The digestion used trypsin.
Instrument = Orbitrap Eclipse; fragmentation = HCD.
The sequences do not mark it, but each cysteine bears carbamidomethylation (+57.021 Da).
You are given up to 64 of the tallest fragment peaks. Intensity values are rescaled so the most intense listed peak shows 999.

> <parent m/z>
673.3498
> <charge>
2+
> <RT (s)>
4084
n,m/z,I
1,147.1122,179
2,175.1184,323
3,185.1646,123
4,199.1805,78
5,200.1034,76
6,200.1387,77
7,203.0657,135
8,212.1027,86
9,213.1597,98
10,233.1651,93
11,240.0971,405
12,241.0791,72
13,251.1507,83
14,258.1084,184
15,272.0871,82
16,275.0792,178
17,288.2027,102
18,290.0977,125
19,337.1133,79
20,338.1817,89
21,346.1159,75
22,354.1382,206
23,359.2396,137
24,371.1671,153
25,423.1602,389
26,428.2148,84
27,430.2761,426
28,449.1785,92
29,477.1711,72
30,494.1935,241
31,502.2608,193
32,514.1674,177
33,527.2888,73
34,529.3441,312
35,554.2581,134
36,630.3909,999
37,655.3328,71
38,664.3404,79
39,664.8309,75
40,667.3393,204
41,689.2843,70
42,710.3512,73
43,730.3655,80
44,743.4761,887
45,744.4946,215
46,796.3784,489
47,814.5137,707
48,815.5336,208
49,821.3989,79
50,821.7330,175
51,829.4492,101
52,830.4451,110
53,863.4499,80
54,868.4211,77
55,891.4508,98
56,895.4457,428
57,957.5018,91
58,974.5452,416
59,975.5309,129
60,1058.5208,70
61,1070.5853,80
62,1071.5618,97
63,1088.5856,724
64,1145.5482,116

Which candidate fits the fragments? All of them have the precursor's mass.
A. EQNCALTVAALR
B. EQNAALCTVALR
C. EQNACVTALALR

Option: A; peptide: EQNCALTVAALR. Match counts for b and y ions: 11 for A, 6 for B and 7 for C.

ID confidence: confident
Annotated peaks: 630.3909 (y(6)), 743.4761 (y(7)), 1088.5856 (y(10)), 814.5137 (y(8)), 430.2761 (y(4)), 974.5452 (y(9)), 240.0971 (b(2)-H2O), 175.1184 (y(1)), 529.3441 (y(5)), 354.1382 (b(3)-H2O), 258.1084 (b(2)), 275.0792 (int(NC)), 514.1674 (b(4)-H2O), 359.2396 (y(3)), 288.2027 (y(2)), 1071.5618 (y(10)-NH3), 1070.5853 (y(10)-H2O), 664.3404 (precursor-H2O 2+), 346.1159 (int(NCA)), 664.8309 (precursor-NH3 2+), 241.0791 (b(2)-NH3)
Probable co-eluting peptide: SDSYVELSEYR/2 at m/z 674.31, with 203.0657 (b(2)), 290.0977 (b(3)), 338.1817 (y(2)), 554.2581 (y(4)), 667.3393 (y(5)), 796.3784 (y(6)), 895.4457 (y(7)), 1058.5208 (y(8)), 1145.5482 (y(9))